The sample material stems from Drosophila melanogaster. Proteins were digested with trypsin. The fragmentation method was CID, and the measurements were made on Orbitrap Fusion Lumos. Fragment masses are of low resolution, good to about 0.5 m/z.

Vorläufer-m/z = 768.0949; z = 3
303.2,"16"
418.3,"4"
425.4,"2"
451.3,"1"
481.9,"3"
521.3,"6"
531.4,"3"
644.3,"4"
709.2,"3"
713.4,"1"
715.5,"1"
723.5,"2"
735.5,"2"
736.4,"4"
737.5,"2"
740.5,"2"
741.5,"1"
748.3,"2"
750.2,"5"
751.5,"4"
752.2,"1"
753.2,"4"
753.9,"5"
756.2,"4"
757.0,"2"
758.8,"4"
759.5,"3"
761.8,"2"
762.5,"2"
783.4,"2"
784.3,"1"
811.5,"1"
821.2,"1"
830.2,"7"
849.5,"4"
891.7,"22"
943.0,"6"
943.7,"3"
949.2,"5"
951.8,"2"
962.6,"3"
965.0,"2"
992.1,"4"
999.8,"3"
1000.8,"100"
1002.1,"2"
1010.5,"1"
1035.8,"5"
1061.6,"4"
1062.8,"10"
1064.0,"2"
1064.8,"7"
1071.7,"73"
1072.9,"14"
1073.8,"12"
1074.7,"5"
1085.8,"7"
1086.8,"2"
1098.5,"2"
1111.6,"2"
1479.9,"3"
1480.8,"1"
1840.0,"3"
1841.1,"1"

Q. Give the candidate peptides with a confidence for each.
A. (tmtpro)-TDSQILVLTNLRPEDAGR
Confidence in the match: confident, 99%

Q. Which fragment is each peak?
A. 303.2 (y3); 418.3 (y4); 521.3 (b2); 531.4 (b7^2+); 644.3 (y6); 736.4 (b4); 737.5 (b4 isotope); 830.2 (b12^2+); 849.5 (b5); 891.7 (y16^2+); 943.0 (b14^2+); 949.2 (y17^2+); 962.6 (b6); 1000.8 (b15^2+); 1061.6 (b7); 1064.8 (b17^2+)